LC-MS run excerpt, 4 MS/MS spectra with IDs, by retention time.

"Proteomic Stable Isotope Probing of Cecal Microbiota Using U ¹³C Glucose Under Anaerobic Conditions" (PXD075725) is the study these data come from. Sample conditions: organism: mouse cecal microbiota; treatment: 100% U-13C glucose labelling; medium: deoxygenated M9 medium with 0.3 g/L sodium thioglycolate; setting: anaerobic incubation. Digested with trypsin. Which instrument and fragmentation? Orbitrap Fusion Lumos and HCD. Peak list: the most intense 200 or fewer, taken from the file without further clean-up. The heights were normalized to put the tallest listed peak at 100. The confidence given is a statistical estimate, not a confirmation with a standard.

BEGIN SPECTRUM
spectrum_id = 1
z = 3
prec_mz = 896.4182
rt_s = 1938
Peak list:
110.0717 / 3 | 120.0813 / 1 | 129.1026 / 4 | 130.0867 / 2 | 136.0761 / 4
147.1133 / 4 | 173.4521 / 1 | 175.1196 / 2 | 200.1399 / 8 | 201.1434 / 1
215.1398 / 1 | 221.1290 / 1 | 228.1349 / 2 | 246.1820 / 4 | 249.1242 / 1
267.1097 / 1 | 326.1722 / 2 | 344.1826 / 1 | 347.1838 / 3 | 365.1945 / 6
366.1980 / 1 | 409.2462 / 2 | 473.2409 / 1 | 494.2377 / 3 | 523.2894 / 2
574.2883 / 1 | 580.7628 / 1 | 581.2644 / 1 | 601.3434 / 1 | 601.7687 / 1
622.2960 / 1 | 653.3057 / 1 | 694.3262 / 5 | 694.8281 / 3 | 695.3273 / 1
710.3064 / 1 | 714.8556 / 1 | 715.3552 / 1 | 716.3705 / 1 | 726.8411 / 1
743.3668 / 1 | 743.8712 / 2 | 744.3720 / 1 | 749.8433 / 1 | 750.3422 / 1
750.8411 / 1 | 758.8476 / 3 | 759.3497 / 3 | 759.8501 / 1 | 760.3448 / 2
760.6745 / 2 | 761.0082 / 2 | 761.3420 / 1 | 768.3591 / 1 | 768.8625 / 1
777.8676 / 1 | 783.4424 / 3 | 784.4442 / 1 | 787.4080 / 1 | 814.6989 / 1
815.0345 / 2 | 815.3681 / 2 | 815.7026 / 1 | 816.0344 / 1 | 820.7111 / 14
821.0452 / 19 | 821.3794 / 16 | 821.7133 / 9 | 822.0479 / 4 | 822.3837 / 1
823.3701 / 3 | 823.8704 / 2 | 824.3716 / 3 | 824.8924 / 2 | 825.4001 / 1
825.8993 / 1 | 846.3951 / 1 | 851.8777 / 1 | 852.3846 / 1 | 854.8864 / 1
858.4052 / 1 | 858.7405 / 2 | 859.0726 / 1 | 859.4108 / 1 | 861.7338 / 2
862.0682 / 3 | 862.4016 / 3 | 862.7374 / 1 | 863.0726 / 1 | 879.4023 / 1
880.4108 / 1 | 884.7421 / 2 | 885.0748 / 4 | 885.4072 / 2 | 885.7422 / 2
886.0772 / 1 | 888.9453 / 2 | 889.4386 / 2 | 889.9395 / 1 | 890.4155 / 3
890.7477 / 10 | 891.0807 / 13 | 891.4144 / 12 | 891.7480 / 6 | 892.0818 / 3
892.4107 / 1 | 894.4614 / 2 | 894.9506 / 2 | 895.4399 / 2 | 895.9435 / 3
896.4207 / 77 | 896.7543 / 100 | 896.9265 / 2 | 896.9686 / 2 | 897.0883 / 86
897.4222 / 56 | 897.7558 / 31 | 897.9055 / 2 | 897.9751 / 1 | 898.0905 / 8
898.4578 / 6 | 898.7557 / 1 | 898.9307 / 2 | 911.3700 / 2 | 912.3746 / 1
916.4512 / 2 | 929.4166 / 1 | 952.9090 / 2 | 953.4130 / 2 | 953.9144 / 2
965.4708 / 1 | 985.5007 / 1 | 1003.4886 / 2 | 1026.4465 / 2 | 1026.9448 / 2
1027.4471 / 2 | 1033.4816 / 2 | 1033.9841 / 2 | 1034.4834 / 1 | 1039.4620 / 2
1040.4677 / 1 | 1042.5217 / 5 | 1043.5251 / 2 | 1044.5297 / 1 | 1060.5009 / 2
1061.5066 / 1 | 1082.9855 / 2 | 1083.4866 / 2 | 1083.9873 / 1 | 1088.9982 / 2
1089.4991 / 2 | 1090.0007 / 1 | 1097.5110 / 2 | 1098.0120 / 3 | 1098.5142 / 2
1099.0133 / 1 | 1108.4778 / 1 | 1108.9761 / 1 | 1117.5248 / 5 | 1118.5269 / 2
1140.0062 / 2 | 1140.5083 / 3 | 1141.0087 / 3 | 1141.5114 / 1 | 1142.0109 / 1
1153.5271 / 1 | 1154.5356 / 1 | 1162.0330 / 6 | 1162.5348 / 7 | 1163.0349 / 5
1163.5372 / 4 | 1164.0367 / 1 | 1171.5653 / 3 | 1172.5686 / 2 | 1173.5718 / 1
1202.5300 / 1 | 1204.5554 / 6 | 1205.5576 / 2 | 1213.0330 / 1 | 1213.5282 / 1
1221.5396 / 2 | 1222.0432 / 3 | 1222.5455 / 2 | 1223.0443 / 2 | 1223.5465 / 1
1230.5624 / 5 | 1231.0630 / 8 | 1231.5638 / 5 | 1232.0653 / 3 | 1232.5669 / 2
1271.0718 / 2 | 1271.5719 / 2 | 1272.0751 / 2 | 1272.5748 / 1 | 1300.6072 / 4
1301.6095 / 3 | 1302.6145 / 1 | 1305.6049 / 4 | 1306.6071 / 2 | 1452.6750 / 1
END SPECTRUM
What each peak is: y1 147.1133, y2 246.1820, y3 409.2462, y4 523.2894, y6 783.4424, y8 985.5007, y9 1042.5217, y10 1171.5653, y11 1300.6072, y12++ 714.8556, y13++ 743.3668, y14++ 824.8924, y15++ 888.9453, y17++ 1033.4816, y18++ 1097.5110, y19++ 1162.0330, y20++ 1230.5624, y20+++ 820.7111, y21+++ 858.4052, b2 228.1349, b3 365.1945, b4 494.2377, b5 622.2960, b7 911.3700, b8 1039.4620, b9 1202.5300, b9++ 601.7687, b11++ 694.3262, b12++ 758.8476, b13++ 823.3701, b14++ 851.8777, b16++ 952.9090, b17++ 1026.4465, b18++ 1082.9855, b19++ 1140.0062, b20++ 1221.5396, b21++ 1271.0718, y1-H2O 129.1026, y1-NH3 130.0867, y18-NH3++ 1088.9982, y19-NH3++ 1153.5271, b3-H2O 347.1838, b12-H2O++ 749.8433, b20-NH3++ 1213.0330, a2 200.1399, precursor-H2O+++ 890.4155, precursor-NH3+++ 890.7477, precursor+++ 896.4207, int(HE) 267.1097, immonium H 110.0717, immonium F 120.0813, immonium Y 136.0761, a2 13C 201.1434, b3 13C 366.1980, b11++ 13C 694.8281, b11++ 13C2 695.3273, y12++ 13C 715.3552, y13++ 13C 743.8712, y13++ 13C2 744.3720, b12-H2O++ 13C 750.3422, b12-H2O++ 13C2 750.8411, b12++ 13C 759.3497, b12++ 13C2 759.8501, b12++ 13C3 760.3448, y6 13C 784.4442, y20+++ 13C 821.0452, y20+++ 13C2 821.3794, y20+++ 13C3 821.7133, b13++ 13C 823.8704, b13++ 13C2 824.3716, y14++ 13C 825.4001, y14++ 13C2 825.8993, b14++ 13C 852.3846, y21+++ 13C 858.7405, y21+++ 13C2 859.0726, y21+++ 13C3 859.4108, precursor-NH3+++ 13C 891.0807, precursor-NH3+++ 13C2 891.4144, precursor-NH3+++ 13C3 891.7480, precursor+++ 13C 896.7543, precursor+++ 13C2 897.0883, precursor+++ 13C3 897.4222, b7 13C 912.3746, b16++ 13C 953.4130, b16++ 13C2 953.9144, b17++ 13C 1026.9448, b17++ 13C2 1027.4471, y17++ 13C 1033.9841, y17++ 13C2 1034.4834, b8 13C 1040.4677, y9 13C 1043.5251, y9 13C2 1044.5297, b18++ 13C 1083.4866, b18++ 13C2 1083.9873, y18-NH3++ 13C 1089.4991, y18-NH3++ 13C2 1090.0007, y18++ 13C 1098.0120, y18++ 13C2 1098.5142, y18++ 13C3 1099.0133, b19++ 13C 1140.5083, b19++ 13C2 1141.0087, b19++ 13C3 1141.5114, y19++ 13C 1162.5348, y19++ 13C2 1163.0349, y19++ 13C3 1163.5372, y10 13C 1172.5686, y10 13C2 1173.5718, b20-NH3++ 13C 1213.5282, b20++ 13C 1222.0432, b20++ 13C2 1222.5455, b20++ 13C3 1223.0443, y20++ 13C 1231.0630, y20++ 13C2 1231.5638, y20++ 13C3 1232.0653, b21++ 13C 1271.5719, b21++ 13C2 1272.0751, b21++ 13C3 1272.5748, y11 13C 1301.6095, y11 13C2 1302.6145
Possible peptides:
1) NIHEQC(+57.02)EKYGKEEGSDFINYVK	very strong, 99%

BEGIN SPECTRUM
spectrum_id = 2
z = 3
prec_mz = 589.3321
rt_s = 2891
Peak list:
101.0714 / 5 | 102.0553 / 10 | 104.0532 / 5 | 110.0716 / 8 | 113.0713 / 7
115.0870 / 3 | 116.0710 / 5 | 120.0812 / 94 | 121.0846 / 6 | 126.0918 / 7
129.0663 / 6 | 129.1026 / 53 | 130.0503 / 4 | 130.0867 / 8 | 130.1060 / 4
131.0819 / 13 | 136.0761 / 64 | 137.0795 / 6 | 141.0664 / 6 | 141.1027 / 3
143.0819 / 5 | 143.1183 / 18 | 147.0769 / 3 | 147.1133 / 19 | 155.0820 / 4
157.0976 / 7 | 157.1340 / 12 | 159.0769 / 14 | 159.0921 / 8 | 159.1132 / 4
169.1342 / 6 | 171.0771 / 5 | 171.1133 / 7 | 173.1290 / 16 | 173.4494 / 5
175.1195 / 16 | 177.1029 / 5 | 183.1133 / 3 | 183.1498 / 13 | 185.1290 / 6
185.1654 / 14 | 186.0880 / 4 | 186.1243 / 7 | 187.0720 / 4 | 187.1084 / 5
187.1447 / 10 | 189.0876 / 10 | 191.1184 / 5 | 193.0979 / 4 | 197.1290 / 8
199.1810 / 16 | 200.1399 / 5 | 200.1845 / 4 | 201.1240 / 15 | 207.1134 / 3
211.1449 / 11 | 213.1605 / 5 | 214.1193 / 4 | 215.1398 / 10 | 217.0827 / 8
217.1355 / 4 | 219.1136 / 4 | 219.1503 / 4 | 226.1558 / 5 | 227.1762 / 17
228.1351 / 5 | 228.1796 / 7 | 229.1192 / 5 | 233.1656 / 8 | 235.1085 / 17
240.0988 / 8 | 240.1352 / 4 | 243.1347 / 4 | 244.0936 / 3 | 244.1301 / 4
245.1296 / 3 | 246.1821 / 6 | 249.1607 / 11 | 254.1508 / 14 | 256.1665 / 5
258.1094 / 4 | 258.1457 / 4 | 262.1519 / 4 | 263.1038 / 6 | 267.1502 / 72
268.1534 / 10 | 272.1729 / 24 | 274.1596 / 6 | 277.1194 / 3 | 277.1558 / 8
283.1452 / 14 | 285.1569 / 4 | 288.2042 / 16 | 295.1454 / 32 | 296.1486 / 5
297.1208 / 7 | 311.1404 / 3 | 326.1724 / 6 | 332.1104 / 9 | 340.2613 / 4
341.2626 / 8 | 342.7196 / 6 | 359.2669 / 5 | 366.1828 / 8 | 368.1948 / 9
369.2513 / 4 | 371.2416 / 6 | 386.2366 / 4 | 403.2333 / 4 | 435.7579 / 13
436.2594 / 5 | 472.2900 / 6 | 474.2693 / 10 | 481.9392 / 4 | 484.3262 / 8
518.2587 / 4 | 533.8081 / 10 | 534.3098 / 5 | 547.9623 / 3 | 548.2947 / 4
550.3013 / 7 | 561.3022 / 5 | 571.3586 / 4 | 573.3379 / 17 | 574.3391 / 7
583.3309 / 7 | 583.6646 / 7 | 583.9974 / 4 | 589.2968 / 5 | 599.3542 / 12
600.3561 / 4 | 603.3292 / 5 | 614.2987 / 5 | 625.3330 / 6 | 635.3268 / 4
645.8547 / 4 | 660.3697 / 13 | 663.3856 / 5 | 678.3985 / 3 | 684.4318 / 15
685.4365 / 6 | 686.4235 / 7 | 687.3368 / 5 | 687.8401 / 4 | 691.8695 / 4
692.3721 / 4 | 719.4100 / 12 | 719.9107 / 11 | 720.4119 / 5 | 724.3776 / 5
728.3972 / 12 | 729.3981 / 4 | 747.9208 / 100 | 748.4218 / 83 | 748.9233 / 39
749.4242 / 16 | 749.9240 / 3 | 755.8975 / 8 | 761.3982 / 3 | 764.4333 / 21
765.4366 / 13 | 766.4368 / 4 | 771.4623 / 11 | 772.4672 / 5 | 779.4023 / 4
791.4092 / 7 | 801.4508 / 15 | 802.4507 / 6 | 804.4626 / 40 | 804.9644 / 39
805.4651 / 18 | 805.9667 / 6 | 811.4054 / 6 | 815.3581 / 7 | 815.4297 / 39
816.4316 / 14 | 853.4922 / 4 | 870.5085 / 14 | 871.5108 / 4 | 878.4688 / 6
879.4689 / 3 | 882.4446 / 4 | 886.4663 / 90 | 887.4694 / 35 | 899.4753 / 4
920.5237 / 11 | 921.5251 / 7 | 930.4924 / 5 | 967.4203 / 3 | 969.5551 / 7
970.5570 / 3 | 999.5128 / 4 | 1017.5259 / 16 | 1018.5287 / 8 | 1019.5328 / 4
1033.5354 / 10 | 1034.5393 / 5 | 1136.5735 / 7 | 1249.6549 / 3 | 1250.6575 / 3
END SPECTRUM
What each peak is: y1 147.1133, y2 246.1821, y3 359.2669, y6 684.4318, y6++ 342.7196, y7 771.4623, y7++ 386.2366, y14++ 719.4100, y15++ 747.9208, y16++ 804.4626, b2 159.0769, b10 882.4446, y1-H2O 129.1026, y1-NH3 130.0867, b2-H2O 141.0664, b3-H2O 254.1508, b5-H2O 368.1948, a2 131.0819, precursor-H2O+++ 583.3309, immonium E 102.0553, y1-H2O 13C 130.1060, precursor-H2O+++ 13C 583.6646, precursor-H2O+++ 13C2 583.9974, y6 13C 685.4365, y14++ 13C 719.9107, y14++ 13C2 720.4119, y15++ 13C 748.4218, y15++ 13C2 748.9233, y15++ 13C3 749.4242, y7 13C 772.4672, y16++ 13C 804.9644, y16++ 13C2 805.4651, y16++ 13C3 805.9667
Possible peptides:
1) GTIGGRPGEGLSPLDIVK	strong, 90%

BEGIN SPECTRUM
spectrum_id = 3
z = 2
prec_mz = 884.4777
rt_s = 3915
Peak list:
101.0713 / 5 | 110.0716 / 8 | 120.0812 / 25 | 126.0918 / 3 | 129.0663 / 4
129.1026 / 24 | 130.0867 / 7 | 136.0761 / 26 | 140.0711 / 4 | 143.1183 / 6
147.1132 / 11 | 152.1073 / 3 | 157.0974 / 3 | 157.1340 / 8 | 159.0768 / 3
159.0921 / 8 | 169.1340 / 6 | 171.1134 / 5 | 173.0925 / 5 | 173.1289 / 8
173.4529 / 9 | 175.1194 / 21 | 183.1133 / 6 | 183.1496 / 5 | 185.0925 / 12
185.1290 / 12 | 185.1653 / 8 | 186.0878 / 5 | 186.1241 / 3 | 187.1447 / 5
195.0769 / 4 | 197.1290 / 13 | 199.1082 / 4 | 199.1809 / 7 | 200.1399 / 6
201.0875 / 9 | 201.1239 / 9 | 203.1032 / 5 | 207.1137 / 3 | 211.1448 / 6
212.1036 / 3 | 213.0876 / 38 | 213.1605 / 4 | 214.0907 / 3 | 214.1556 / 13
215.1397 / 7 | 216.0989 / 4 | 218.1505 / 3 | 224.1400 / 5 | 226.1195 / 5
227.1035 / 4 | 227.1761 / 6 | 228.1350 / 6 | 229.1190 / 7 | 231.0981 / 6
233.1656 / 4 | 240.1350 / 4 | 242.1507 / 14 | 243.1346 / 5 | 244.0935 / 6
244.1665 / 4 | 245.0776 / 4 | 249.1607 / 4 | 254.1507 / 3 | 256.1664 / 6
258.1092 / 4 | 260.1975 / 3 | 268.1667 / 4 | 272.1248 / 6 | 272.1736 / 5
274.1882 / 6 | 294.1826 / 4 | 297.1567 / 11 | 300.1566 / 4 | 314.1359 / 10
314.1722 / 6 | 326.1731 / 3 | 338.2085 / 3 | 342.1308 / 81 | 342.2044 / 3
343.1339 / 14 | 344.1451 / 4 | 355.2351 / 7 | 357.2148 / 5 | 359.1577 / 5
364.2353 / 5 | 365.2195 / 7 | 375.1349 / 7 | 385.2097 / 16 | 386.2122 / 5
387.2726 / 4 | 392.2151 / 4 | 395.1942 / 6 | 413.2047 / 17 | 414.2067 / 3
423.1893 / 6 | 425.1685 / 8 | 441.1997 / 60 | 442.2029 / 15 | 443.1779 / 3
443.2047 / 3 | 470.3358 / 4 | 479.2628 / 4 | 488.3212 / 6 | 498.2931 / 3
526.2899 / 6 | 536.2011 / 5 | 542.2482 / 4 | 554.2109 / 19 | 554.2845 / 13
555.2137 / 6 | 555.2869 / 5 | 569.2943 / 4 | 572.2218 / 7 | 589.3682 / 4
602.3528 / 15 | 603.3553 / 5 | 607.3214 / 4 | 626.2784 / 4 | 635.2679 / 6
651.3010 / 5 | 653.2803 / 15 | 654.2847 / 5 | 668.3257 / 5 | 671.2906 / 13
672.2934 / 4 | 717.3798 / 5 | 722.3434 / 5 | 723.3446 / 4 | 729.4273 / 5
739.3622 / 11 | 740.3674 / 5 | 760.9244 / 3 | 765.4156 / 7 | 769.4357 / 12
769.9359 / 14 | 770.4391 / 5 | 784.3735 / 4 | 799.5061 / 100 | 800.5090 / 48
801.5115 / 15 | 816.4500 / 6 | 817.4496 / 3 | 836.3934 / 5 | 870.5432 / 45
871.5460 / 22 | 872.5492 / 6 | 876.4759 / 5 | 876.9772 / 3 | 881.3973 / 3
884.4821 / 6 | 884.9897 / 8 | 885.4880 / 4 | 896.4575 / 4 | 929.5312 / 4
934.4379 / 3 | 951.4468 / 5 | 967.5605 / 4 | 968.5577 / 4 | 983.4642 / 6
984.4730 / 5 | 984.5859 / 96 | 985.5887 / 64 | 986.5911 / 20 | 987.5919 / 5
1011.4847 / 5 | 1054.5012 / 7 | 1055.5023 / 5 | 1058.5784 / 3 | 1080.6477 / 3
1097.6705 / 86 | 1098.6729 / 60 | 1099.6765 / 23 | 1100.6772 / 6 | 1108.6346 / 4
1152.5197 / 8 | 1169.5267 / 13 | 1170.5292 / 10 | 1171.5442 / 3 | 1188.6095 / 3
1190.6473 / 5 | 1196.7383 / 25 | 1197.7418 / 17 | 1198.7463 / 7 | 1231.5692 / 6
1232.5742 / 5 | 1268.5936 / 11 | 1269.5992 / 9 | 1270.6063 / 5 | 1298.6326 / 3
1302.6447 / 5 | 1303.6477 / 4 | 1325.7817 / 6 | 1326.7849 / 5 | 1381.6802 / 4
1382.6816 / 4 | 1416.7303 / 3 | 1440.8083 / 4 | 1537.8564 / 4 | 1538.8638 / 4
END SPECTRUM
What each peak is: y1 175.1194, y2 274.1882, y3 387.2726, y4 488.3212, y5 589.3682, y7 799.5061, y8 870.5432, y9 984.5859, y10 1097.6705, y11 1196.7383, y12 1325.7817, y13 1440.8083, y14 1537.8564, y14++ 769.4357, b2 231.0981, b4 443.1779, b5 572.2218, b6 671.2906, b7 784.3735, b13 1381.6802, y9-NH3 967.5605, y10-NH3 1080.6477, y14-NH3++ 760.9244, b2-H2O 213.0876, b4-H2O 425.1685, b5-H2O 554.2109, b6-H2O 653.2803, b8-NH3 881.3973, b9-H2O 951.4468, a2 203.1032, a3 300.1566, precursor++ 884.4821, int(TPD) 314.1359, int(PDE) 342.1308, int(EVI) 342.2044, int(DEV) 344.1451, int(PDEV) 441.1997, int(PDEVI) 554.2845, int(PDEVIN) 668.3257, b2-H2O 13C 214.0907, int(PDE) 13C 343.1339, int(PDEV) 13C 442.2029, int(PDEV) 13C2 443.2047, b5-H2O 13C 555.2137, int(PDEVI) 13C 555.2869, b6-H2O 13C 654.2847, b6 13C 672.2934, y14++ 13C 769.9359, y14++ 13C2 770.4391, y7 13C 800.5090, y7 13C2 801.5115, y8 13C 871.5460, y8 13C2 872.5492, precursor++ 13C 884.9897, precursor++ 13C2 885.4880, y9-NH3 13C 968.5577, y9 13C 985.5887, y9 13C2 986.5911, y9 13C3 987.5919, y10 13C 1098.6729, y10 13C2 1099.6765, y10 13C3 1100.6772, y11 13C 1197.7418, y11 13C2 1198.7463, y12 13C 1326.7849, b13 13C 1382.6816, y14 13C 1538.8638
Possible peptides:
1) ETPDEVINAPLTTIVR	very strong, 99%
Likely co-fragmented peptide: LAAEIVDAFNDQGGAFK (2+, m/z 883.44): y1 147.1132, b2 185.1290, b3 256.1664, y2 294.1826, y3 365.2195, b4 385.2097, y5 479.2628, b5 498.2931, y6 607.3214, y8 836.3934, y9 983.4642, y10 1054.5012, y11 1169.5267, y12 1268.5936

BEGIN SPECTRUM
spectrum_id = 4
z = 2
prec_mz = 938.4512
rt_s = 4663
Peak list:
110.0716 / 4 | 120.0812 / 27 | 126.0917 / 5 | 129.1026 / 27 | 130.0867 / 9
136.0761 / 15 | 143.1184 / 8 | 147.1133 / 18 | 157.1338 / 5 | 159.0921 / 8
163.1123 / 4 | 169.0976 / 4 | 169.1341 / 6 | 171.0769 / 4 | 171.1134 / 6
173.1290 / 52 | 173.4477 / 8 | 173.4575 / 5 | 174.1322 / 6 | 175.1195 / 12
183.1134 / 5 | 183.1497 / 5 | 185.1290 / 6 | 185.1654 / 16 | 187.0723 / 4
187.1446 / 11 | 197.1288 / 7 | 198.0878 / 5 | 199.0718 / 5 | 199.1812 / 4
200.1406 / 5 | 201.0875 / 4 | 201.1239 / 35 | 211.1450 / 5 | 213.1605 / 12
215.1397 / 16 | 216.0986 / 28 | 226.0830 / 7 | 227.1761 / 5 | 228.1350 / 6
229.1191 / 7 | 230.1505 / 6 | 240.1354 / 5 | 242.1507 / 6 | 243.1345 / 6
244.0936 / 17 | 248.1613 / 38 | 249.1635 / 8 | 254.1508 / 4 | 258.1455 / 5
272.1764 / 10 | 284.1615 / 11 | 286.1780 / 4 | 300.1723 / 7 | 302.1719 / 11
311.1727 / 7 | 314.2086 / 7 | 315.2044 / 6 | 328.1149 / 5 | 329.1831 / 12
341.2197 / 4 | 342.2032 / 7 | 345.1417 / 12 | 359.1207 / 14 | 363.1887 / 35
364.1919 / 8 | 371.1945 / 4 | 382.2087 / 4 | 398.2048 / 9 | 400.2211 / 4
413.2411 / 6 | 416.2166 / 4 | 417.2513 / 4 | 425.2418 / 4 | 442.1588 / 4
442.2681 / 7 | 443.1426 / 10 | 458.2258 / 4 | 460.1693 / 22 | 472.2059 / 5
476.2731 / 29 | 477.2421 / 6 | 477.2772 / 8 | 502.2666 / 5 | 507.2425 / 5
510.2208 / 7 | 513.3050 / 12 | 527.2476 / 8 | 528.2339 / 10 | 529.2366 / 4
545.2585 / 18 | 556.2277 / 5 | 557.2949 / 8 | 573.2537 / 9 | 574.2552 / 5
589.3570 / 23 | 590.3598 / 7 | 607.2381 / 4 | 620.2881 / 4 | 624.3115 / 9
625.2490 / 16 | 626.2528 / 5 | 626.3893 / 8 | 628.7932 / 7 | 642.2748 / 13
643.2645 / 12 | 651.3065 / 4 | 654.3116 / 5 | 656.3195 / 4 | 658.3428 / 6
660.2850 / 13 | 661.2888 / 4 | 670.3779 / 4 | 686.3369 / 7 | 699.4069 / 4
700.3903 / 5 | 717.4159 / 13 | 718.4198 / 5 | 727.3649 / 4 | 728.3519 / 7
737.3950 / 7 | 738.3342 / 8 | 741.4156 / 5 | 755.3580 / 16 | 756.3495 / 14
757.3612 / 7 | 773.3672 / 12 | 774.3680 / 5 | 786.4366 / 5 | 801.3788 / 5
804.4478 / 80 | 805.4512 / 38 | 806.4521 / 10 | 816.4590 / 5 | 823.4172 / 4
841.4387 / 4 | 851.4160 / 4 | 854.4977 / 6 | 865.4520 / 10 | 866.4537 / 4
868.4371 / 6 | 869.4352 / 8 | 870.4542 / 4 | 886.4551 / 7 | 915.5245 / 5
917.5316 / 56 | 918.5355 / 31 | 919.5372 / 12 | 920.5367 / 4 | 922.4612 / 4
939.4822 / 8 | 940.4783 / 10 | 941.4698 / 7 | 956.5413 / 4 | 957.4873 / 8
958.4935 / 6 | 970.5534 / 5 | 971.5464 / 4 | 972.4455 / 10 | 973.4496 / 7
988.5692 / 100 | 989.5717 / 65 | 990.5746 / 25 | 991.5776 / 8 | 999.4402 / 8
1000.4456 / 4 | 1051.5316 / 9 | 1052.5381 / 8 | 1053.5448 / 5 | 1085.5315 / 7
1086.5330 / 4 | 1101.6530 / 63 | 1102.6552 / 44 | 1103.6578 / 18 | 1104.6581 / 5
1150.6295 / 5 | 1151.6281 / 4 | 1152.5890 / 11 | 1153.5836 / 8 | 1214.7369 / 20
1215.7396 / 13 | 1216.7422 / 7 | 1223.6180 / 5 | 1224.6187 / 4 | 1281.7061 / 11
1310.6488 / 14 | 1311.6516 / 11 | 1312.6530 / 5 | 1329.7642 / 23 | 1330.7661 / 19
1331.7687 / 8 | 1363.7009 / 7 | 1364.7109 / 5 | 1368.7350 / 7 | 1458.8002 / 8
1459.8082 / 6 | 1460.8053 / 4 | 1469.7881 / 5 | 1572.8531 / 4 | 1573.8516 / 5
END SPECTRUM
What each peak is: y1 147.1133, y2 248.1613, y3 363.1887, y5 507.2425, y6 654.3116, y7 801.3788, y9 972.4455, y10 1085.5315, b2 213.1605, b4 417.2513, y1-H2O 129.1026, y1-NH3 130.0867, y2-H2O 230.1505, b7-H2O 773.3672, b8-H2O 886.4551, a2 185.1654, immonium F 120.0812, y2 13C 249.1635, y3 13C 364.1919, b7-H2O 13C 774.3680, y9 13C 973.4496, y10 13C 1086.5330
Possible peptides:
1) VLFGMNELGNFFSGDTK	strong, 90%